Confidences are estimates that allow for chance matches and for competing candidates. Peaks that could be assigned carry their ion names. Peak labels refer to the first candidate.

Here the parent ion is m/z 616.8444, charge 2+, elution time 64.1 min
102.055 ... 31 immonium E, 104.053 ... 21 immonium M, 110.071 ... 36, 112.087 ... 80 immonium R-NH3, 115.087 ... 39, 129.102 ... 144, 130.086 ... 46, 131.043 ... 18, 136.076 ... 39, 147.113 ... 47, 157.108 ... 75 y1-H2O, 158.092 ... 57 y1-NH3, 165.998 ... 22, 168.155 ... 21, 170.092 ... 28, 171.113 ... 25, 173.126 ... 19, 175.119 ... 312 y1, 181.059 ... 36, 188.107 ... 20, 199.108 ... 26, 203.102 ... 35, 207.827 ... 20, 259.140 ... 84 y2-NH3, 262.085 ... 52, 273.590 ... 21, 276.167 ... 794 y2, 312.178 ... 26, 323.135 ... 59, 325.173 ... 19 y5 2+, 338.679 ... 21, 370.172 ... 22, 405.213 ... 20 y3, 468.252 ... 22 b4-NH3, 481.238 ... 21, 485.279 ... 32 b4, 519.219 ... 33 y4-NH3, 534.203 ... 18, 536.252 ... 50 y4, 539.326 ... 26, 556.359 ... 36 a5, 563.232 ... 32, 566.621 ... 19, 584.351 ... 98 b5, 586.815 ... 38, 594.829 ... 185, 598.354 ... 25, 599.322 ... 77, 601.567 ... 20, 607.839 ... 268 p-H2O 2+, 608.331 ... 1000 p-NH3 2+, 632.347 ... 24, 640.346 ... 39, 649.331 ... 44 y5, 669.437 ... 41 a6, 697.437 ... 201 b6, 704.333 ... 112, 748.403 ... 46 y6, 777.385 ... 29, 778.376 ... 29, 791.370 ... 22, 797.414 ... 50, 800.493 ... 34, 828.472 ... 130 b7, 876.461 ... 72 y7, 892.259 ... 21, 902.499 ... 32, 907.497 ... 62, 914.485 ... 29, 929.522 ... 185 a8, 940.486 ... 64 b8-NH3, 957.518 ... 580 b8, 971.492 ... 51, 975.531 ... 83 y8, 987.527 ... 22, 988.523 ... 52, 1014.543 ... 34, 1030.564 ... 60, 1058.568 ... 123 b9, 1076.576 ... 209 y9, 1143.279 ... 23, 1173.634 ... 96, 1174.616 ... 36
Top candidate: RTVQVIMETR
Chance of being right: 99%
PTMs: none | Elemental formula: C51H93N17O16S | Precursor mass error: +2.9 ppm | Matched intensity: 69% | Backbone bonds with an ion: 9 of 9 | Protein: 1-phosphatidylinositol 4,5-bisphosphate phosphodiesterase gamma-2 (PLCG2, P16885) | Residues: 41-50 | Order not shown by the fragments: none

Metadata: Sample origin: Homo sapiens. The peptides result from digestion with trypsin. Peptide fragmentation: HCD.